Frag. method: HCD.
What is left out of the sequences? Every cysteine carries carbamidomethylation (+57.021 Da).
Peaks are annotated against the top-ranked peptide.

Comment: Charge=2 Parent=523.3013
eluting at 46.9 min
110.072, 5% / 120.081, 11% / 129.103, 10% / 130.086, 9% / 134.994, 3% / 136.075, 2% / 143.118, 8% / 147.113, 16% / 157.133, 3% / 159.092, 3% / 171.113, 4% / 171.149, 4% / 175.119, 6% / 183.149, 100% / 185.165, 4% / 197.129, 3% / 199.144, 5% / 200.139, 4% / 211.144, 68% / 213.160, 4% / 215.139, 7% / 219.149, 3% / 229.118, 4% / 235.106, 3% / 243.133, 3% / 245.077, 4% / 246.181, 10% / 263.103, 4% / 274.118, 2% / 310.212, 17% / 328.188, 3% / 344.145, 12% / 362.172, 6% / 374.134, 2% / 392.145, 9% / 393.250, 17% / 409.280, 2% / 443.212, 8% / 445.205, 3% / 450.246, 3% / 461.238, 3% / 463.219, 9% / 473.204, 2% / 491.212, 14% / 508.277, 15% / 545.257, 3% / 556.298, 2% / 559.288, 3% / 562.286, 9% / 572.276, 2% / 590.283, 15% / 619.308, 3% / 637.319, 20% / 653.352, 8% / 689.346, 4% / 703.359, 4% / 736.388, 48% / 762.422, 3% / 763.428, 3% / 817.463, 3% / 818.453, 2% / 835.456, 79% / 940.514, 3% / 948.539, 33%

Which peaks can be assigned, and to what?
147.113 -> y1 +K; 246.181 -> y2 +V; 393.250 -> y3 +F; 508.277 -> y4 +D; 637.319 -> y5 +E; 736.388 -> y6 +V; 835.456 -> y7 +V; 948.539 -> y8 +L; 211.144 -> b2 +PL; 310.212 -> b3 +V; 409.280 -> b4 +V; 653.352 -> b6 +ED; 129.103 -> y1-18; 130.086 -> y1-17; 619.308 -> y5-18; 183.149 -> a2; 171.149 -> int. VV-28; 185.165 -> int. LV-28; 199.144 -> int. VV; 213.160 -> int. LV; 229.118 -> int. VE; 235.106 -> int. DF-28; 245.077 -> int. ED; 263.103 -> int. DF; 328.188 -> int. VVE; 344.145 -> int. VED; 362.172 -> int. DFV; 374.134 -> int. EDF-18; 392.145 -> int. EDF; 443.212 -> int. VVED; 491.212 -> int. VEDF; 120.081 -> imm. F

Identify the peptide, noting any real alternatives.
* PLVVEDFVK: 99%

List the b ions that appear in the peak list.
b2, b3, b4 and b6.

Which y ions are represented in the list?
y1, y2, y3, y4, y5, y6, y7 and y8.

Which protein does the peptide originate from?
Glutamine amidotransferase-like class 1 domain-containing protein 1 (GATD1, Q8NB37), residues 166 to 174.